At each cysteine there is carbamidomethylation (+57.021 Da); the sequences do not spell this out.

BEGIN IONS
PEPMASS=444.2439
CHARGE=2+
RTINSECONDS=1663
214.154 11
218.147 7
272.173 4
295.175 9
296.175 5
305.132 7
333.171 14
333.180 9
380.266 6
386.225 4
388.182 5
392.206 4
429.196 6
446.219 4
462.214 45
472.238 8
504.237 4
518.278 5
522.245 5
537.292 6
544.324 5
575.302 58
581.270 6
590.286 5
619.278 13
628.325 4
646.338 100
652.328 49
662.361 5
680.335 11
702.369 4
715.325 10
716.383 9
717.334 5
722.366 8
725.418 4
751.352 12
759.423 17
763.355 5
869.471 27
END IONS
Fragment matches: 218.147 = y2 +AK; 333.180 = y3 +D; 462.214 = y4 +E; 575.302 = y5 +L; 646.338 = y6 +A; 759.423 = y7 +L; 628.325 = y6-18; 295.175 = b3-18; 652.328 = b6-18; 214.154 = a2; 429.196 = int(ALED)
Top candidate: QLALEDAK [very strong]
PTMs: none
Elemental formula: C38H66N10O14
Theoretical neutral mass: 886.4760 Da
Mass error: -3.1 ppm
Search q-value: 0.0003
Source protein: La-related protein 1 (LARP1, Q6PKG0)
Location: 937-944
Measured neutral mass: 886.473 Da

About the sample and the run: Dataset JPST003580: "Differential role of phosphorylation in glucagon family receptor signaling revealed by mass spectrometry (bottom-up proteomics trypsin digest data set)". The sample was taken from Homo sapiens. Experimental condition: strain: FreeStyle 293-F; material: cells; treatment: biotinylated GCGR agonist; dose: 1 µM; time: 10 min. Protease used: trypsin.